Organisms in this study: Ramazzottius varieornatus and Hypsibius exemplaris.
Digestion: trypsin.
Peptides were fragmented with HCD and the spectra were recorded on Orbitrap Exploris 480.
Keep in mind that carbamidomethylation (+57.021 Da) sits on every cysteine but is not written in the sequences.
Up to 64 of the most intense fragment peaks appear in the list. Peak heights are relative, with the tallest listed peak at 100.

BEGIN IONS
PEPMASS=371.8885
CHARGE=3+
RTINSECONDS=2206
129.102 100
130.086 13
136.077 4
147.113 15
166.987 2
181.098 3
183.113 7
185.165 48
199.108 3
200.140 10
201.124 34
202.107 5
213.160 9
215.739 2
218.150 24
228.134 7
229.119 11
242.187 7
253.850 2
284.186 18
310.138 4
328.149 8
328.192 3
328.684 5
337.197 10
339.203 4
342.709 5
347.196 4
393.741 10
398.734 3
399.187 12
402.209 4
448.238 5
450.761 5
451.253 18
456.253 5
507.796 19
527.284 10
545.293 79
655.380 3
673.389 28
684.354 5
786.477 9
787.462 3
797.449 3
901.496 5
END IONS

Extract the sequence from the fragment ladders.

With a charge of 3+, the precursor at m/z 371.8885 amounts to 1112.644 Da as a neutral molecule.

y fragments, read from the C-terminus, starting with one water and one proton (19.018):
y1 147.113: +128.095 = K
y2 218.150: +71.037 = A
y3 347.196: +129.046 = E
y4 448.238: +101.042 = T
y5 545.293: +97.055 = P
y6 673.389: +128.096 = K
y7 786.477: +113.088 = L/I
y8 901.496: +115.019 = maybe D
What remains between the final y ion and the whole peptide (MH+)? 212.15 = perhaps L/I + V (order unknown)

b ladder, starting at 1.007 for a proton, read from the N-terminus:
b2 213.160: +212.153 = perhaps L/I + V (order unknown)
b3 328.192: +115.032 = maybe D

What the steps support is (212.153 Da)(115.032 Da)LKPTEAK; they leave the rest open. Read L as L or I.

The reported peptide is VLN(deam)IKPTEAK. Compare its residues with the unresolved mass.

212.153 Da is VL, whose residues add up to 212.152.
115.032 Da is N(deam), whose residues add up to 115.027.
The whole peptide comes to 1112.644 Da, against 1112.644 measured.

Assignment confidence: 99%
Ion assignments:
* 129.102 = y(1)-18
* 130.086 = y(1)-17
* 147.113 = y(1)
* 181.098 = int PT-18
* 185.165 = a(2)
* 199.108 = int PT
* 200.140 = y(2)-18
* 201.124 = y(2)-17
* 213.160 = b(2)
* 218.150 = y(2)
* 229.119 = int LN(deam)
* 242.187 = int IK
* 310.138 = int PTE-18
* 328.149 = int PTE
* 328.192 = b(3)
* 328.684 = y(6)-17^2
* 337.197 = y(6)^2
* 347.196 = y(3)
* 393.741 = y(7)^2
* 399.187 = int PTEA
* 448.238 = y(4)
* 451.253 = y(8)^2
* 507.796 = y(9)^2
* 527.284 = y(5)-18
* 545.293 = y(5)
* 655.380 = y(6)-18
* 673.389 = y(6)
* 786.477 = y(7)
* 901.496 = y(8)